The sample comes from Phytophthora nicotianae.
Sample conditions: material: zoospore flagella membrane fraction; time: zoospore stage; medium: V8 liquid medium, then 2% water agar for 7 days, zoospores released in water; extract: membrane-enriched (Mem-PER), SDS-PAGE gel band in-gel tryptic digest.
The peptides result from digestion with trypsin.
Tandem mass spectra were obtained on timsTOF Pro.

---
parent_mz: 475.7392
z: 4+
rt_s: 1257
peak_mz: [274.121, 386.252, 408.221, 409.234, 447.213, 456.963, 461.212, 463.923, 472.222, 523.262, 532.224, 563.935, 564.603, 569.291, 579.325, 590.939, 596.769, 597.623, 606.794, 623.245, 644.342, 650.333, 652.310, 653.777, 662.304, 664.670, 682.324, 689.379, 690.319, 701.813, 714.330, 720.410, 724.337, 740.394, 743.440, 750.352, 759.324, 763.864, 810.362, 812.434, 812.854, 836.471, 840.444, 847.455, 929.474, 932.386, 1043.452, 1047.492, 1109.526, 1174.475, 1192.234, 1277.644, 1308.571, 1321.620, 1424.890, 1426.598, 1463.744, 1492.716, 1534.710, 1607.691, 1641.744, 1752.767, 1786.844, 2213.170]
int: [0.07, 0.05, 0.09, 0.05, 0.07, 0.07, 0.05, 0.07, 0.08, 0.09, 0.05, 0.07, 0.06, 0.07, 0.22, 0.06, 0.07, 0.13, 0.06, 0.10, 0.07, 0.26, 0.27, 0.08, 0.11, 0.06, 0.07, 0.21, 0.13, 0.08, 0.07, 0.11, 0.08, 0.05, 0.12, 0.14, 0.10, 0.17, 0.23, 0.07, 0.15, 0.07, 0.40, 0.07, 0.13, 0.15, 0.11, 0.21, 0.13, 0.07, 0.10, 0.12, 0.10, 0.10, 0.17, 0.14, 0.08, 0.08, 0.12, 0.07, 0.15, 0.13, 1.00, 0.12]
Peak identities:
- 408.22: y3
- 650.33: y6
- 810.36: y7
- 1321.62: y11
- 563.94: y14+++
- 1786.84: y15
- 579.33: b5
- 1492.72: b13
Peptide call: LPRPDLFNHC(cam)GQGFNK, probability 0.90
Elemental formula: C84H126N26O23S; Mass error: +3.5 ppm; Bonds covered: 6 of 15; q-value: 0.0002; Measured neutral mass: 1898.928 Da; Order not shown by the fragments: R3-D5, L6-H9, G11-G13, F14-K16